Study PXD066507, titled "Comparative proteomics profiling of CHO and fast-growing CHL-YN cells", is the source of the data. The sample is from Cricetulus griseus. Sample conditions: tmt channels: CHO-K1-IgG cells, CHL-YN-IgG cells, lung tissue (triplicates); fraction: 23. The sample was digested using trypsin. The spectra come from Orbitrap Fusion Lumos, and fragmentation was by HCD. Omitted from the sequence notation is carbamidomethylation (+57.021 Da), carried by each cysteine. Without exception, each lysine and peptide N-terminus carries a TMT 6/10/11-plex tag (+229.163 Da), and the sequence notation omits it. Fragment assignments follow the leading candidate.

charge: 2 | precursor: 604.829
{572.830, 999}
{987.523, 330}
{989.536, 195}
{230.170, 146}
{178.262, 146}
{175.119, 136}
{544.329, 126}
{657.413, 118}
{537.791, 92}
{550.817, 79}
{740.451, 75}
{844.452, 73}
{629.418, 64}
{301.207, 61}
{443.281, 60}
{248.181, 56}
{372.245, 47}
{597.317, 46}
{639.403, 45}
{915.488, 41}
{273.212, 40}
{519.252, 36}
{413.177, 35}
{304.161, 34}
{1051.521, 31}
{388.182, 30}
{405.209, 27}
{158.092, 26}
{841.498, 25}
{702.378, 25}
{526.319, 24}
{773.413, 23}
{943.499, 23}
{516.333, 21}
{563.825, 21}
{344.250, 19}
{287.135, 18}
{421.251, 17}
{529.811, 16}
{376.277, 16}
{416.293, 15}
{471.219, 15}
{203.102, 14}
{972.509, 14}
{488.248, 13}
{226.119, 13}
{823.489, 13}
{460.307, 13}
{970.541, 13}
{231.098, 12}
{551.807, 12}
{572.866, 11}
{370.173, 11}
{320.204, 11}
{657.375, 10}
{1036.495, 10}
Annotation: y1 +R 175.119 | y2 +E 304.161 | y3 +T 405.209 | b1 +A 301.207 | b2 +A 372.245 | b3 +A 443.281 | b4 +T 544.329 | b5 +L 657.413 | y1-17 158.092 | y2-17 287.135 | y3-17 388.182 | y4-64 488.248 | y6-64 702.378 | y7-64 773.413 | y8-64 844.452 | b4-18 526.319 | b5-18 639.403 | b6-64 740.451 | b7-64 841.498 | b8-64 970.541 | a1 273.212 | a2 344.250 | a4 516.333 | a5 629.418 | p-64^2 572.830 | intact tag 230.170
Hits:
1. AAATLM[+15.9949]TER (confidence 99%)
PTMs: oxidation on M6
Molecular formula: C47[13C]4H90N13[15N]O17S
Cleavages seen: 8 of 8
Precursor neutral mass: 1207.643 Da
Residues whose order the peaks leave open: none